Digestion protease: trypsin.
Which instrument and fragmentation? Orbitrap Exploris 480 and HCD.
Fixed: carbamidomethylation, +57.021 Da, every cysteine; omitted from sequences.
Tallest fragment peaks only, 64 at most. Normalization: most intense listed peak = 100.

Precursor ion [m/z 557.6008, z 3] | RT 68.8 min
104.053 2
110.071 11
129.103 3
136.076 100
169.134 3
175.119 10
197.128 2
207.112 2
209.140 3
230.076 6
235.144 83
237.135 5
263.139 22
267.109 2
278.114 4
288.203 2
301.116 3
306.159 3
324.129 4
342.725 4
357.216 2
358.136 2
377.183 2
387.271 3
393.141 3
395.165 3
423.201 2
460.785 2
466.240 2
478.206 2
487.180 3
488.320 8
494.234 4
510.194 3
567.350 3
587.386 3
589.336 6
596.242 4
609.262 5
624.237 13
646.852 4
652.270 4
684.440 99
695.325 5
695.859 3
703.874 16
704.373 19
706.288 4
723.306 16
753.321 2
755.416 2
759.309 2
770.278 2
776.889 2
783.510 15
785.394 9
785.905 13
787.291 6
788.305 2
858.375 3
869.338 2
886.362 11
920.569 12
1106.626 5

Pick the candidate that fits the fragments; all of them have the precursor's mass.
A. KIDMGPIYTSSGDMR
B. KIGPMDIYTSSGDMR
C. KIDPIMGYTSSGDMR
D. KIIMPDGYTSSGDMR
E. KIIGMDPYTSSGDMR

(C)
Ion types: b and y; matched: 7 for A, 6 for B, 9 for C, 6 for D and 6 for E.

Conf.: 99%
Identified fragments: imm(M) (104.053), imm(Y) (136.076), y1 (175.119), y2 (306.159), b3 (357.216), y4 (478.206), b5 (567.350), y11^2+ (609.262), y6 (652.270), y7 (753.321), b7 (755.416)
Further peaks fit a co-eluting peptide: VYNDAGEHVPVTVLR/3 at m/z 556.96, with b2 (263.139), y2 (288.203), b3 (377.183), y3 (387.271), y4 (488.320), y5 (587.386), y6 (684.440), y7 (783.510), y8 (920.569), y10 (1106.626)